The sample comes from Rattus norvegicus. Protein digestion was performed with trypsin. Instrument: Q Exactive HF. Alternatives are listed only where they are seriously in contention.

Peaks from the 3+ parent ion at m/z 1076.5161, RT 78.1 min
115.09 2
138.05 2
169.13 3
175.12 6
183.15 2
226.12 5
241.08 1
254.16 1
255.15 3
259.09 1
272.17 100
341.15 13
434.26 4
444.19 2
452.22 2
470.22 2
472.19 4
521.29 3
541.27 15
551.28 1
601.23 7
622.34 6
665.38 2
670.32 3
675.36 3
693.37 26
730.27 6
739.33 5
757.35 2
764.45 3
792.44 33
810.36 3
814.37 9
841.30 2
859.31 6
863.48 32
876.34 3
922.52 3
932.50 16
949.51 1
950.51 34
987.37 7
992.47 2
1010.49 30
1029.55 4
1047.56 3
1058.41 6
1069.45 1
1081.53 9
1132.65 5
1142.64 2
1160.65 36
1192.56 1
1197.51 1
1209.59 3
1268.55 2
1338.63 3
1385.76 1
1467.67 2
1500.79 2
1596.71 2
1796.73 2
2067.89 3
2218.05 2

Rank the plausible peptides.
{"[TMTpro]-ESTAVASPLPQDMEEEQAPVGSEPGDPR": "confident, 99%"}

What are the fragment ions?
y1 (175.12); y2 (272.17); y5 (541.27); y6 (670.32); y7 (757.35); y8 (814.37); y10 (1010.49); y11 (1081.53); y12 (1209.59); y13 (1338.63); y14 (1467.67); y15 (1596.71); y19 (2067.89); b1 (434.26); b2 (521.29); b3 (622.34); b4 (693.37); b5 (792.44); b6 (863.48); b7 (950.51); b8 (1047.56); b9 (1160.65); b11 (1385.76); b12 (1500.79); b18 (2218.05); y2-H2O (254.16); y2-NH3 (255.15); y10-H2O (992.47); y12-NH3 (1192.56); b4-H2O (675.36); b7-H2O (932.50); b8-H2O (1029.55); b9-H2O (1142.64); a4 (665.38); a5 (764.45); a7 (922.52); a9 (1132.65); int PQ (226.12); int EE-H2O (241.08); int EE (259.09); int PQD (341.15); int PVGSE (470.22); int PQDM (472.19); int PLPQD (551.28); int PQDME (601.23); int PQDMEE (730.27)

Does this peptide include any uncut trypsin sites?
No site was missed.